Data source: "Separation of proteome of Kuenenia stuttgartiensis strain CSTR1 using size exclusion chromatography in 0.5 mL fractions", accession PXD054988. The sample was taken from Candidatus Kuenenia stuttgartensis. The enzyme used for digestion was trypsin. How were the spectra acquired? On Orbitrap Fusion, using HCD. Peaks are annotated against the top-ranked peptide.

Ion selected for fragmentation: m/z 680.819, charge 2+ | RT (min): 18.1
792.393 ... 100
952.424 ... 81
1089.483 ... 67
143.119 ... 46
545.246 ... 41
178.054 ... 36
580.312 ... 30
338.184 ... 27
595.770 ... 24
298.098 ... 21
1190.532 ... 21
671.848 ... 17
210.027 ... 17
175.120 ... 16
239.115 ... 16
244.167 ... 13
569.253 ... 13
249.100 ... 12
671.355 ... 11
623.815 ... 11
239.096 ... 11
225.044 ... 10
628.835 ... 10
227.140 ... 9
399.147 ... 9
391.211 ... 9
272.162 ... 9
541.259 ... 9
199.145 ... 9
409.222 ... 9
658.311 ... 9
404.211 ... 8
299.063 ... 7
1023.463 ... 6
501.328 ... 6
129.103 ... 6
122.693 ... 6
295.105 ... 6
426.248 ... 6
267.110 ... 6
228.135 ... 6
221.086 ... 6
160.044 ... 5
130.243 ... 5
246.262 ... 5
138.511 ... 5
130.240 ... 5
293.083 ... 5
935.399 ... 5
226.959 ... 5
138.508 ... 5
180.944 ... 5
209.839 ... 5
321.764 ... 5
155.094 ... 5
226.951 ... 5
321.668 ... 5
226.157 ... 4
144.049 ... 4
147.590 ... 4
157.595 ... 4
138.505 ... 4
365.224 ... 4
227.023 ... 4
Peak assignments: y1 (175.120), y2 (338.184), y4 (580.312), y6 (792.393), y7 (952.424), y8 (1089.483), y8²⁺ (545.246), y9 (1190.532), y9²⁺ (595.770), b2 (272.162), b3 (409.222), b4 (569.253), b8 (1023.463), y7-NH3 (935.399), b3-H2O (391.211), a1 (143.119), a2 (244.167), a4 (541.259), TH internal (239.115), HC(cam) internal (298.098), THC(cam) internal (399.147)
Call: (cam)-ITHC(cam)PDLEYR (0.85)
Modifications: carbamidomethylation on the N-terminus and carbamidomethylation on C4
Molecular formula: C58H89N17O19S
Theoretical neutral mass: 1359.6241 Da
Species: Kuenenia stuttgartiensis
Residues the ladder does not order: P5-D6, L7-E8